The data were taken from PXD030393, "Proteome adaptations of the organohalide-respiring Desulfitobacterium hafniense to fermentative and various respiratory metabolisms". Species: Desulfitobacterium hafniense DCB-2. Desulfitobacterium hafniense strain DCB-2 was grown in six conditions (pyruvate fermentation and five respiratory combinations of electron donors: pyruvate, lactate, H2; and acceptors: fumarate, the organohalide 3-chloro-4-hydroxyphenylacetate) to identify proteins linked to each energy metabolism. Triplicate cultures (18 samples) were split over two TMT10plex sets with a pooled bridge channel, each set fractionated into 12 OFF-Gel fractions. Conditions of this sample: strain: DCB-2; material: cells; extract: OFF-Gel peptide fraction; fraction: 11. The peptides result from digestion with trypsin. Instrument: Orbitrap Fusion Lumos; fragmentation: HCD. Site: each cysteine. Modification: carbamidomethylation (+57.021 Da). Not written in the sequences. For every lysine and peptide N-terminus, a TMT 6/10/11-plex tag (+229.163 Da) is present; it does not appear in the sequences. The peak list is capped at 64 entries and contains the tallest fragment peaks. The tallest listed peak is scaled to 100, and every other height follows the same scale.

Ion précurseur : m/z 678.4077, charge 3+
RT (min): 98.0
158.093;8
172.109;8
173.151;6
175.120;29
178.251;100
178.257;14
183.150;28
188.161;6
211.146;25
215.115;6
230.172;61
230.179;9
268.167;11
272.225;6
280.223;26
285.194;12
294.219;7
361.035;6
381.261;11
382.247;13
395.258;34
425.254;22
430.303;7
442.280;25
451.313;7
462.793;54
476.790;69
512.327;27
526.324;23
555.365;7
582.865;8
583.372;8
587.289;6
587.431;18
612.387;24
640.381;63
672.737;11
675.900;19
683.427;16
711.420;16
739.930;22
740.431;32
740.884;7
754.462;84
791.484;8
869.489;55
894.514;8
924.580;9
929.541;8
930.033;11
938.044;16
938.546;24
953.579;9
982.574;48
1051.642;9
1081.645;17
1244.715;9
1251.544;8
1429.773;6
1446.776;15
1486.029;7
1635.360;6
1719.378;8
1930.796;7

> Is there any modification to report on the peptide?
Yes, the peptide is modified: oxidation on W2.

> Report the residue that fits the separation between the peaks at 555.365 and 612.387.
Observed 57.022, residue mass 57.021, matched to glycine (G).

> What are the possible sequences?
KW(+15.99)YVIDAAGLPLGR
Reliability: probable

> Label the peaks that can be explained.
- 158.093: y1-NH3
- 175.120: y1
- 183.150: internal-LP-CO
- 211.146: internal-LP
- 215.115: y2-NH3
- 230.172: whole tag
- 268.167: internal-GLP
- 294.219: b1^2
- 395.258: b2^2
- 425.254: y4-NH3
- 442.280: y4
- 476.790: b3^2
- 526.324: b4^2
- 555.365: y5
- 582.865: b5^2
- 583.372: b5^2 13C
- 587.431: b1
- 612.387: y6
- 640.381: b6^2
- 672.737: precursor-NH3^3
- 675.900: b7^2
- 683.427: y7
- 711.420: b8^2
- 739.930: b9^2
- 740.431: b9^2 13C
- 754.462: y8
- 869.489: y9
- 924.580: a3
- 982.574: y10
- 1051.642: b4
- 1081.645: y11
- 1244.715: y12
- 1446.776: y13

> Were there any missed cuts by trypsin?
1: after K1.

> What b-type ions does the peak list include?
b1, b2, b3, b4, b5, b6, b7, b8 and b9.